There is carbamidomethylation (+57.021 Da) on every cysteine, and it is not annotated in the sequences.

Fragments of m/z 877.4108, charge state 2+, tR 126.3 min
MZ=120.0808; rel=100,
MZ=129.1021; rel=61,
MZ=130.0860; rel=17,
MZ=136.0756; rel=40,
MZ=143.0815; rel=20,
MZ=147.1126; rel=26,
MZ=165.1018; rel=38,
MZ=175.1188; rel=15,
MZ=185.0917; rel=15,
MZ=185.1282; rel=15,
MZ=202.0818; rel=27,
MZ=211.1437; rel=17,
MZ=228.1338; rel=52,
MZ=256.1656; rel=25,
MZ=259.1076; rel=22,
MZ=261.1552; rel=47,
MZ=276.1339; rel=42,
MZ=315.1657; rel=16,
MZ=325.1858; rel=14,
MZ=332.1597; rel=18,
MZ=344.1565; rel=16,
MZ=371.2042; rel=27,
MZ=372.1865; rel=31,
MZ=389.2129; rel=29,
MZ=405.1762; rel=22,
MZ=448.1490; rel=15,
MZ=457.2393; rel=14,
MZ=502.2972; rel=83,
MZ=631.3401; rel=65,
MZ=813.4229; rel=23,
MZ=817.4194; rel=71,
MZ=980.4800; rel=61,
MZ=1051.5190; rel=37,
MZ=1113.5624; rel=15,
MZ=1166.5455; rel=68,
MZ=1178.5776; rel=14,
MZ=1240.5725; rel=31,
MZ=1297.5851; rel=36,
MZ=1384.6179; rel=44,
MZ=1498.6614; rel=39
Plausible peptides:
1. AAINSMDAYWELQNK | 99%
Chemical formula: C77H116N20O25S
Matched intensity: 71%
Bonds covered: 13 of 14
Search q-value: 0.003
Measured neutral mass: 1752.807 Da
Ions assigned:
129.1021  y1-H2O
130.0860  y1-NH3
136.0756  imm(Y)
143.0815  b2
147.1126  y1
185.1282  int. AI
202.0818  int. NS
228.1338  int. IN
256.1656  b3
261.1552  y2
315.1657  int. INS
371.2042  y3-H2O
372.1865  y3-NH3
389.2129  y3
448.1490  int. NSMD
457.2393  b5
502.2972  y4
631.3401  y5
817.4194  y6
980.4800  y7
1051.5190  y8
1166.5455  y9
1297.5851  y10
1384.6179  y11
1498.6614  y12

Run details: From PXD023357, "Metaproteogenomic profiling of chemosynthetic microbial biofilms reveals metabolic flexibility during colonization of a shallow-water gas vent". Recorded for this sample: organism: microbial mat metagenome (Epsilon- and Gammaproteobacteria); material: filamentous microbial biofilm; setting: shallow-water marine gas vent, about 3 m depth; extract: total protein, Laemmli buffer and urea, in-gel trypsin digest; method: label-free nanoLC-MS/MS, C18, Q Exactive HF, data-dependent acquisition. Protease: trypsin.